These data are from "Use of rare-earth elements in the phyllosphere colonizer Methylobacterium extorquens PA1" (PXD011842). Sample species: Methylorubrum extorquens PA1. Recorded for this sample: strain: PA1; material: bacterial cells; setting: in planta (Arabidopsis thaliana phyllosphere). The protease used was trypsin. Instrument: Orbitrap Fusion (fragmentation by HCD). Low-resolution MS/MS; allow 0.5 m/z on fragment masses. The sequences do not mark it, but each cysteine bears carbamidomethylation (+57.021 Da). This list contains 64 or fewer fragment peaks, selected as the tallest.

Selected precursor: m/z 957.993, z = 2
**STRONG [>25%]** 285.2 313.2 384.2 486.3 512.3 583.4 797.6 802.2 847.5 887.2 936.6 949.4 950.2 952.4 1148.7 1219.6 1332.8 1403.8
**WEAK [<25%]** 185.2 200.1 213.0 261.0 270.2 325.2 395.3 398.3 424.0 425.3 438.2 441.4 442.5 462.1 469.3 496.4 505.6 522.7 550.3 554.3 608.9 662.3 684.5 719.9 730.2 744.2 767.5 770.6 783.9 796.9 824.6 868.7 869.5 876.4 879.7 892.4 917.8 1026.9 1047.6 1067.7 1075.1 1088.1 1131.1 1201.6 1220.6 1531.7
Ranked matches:
* [Carbamyl]-VGLAQAIATAEGKAEGEEK (prob. 90%)
PTMs: carbamylation on the N-terminus
Calculated mass: 1913.9694 Da
Intensity explained: 56%
Bond coverage: 12 of 18
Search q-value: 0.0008
Order taken from the database: A10-E11, G12-K13, A14-E15, G16-K19
Marked peaks:
200.1	b2
285.2	a3
313.2	b3
384.2	b4
462.1	y4
512.3	b5
583.4	b6
662.3	y6
767.5	b8
802.2	y16++
847.5	y8
868.7	b9
887.2	y18++
949.4	precursor-H2O++
1047.6	y10
1148.7	y11
1201.6	y12-H2O
1219.6	y12
1220.6	y12 isotope
1332.8	y13
1403.8	y14
1531.7	y15